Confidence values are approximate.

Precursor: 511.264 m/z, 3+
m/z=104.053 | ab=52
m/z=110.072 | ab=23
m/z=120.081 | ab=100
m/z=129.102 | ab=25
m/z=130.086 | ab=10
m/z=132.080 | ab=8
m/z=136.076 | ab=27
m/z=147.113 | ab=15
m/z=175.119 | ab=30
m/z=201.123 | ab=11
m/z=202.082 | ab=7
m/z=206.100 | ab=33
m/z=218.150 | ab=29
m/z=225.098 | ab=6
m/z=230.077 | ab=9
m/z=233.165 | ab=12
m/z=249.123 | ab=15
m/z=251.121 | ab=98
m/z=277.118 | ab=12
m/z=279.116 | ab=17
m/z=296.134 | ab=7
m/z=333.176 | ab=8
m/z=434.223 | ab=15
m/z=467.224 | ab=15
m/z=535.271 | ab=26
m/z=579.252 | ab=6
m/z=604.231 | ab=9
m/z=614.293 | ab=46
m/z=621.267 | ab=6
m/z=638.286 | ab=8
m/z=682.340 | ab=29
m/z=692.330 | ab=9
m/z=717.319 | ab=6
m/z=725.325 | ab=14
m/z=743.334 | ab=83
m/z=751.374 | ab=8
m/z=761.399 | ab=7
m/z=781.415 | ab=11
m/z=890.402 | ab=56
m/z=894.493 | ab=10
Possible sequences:
1) NDASHLLVFTTDAK (confidence 0.99)
Molecular formula: C67H106N18O23; Monoisotopic mass: 1530.7678 Da; Intensity explained: 39%; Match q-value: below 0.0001; Organism: Homo sapiens
Peak assignments: 110.072 is imm(H); 120.081 is imm(F); 129.102 is y1-H2O+; 130.086 is y1-NH3+; 147.113 is y1+; 201.123 is y2-NH3+; 202.082 is a2+; 218.150 is y2+; 230.077 is b2+; 296.134 is ASH internal; 333.176 is y3+; 434.223 is y4+; 535.271 is y5+; 621.267 is b6-NH3+; 638.286 is b6+; 682.340 is y6+; 751.374 is b7+; 781.415 is y7+; 894.493 is y8+
Likely interfering peptide: MFEFYER, 2+, precursor 511.23. Ions: 175.119 is y1+; 279.116 is b2+; 467.224 is y3+; 614.293 is y4+; 743.334 is y5+; 890.402 is y6+

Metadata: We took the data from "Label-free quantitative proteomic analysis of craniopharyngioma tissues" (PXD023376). Sample species: Homo sapiens. Conditions of this sample: material: tumor tissue; clinical group: papillary craniopharyngioma. Enzyme used for proteolysis: trypsin. Setup: Q Exactive Plus, HCD.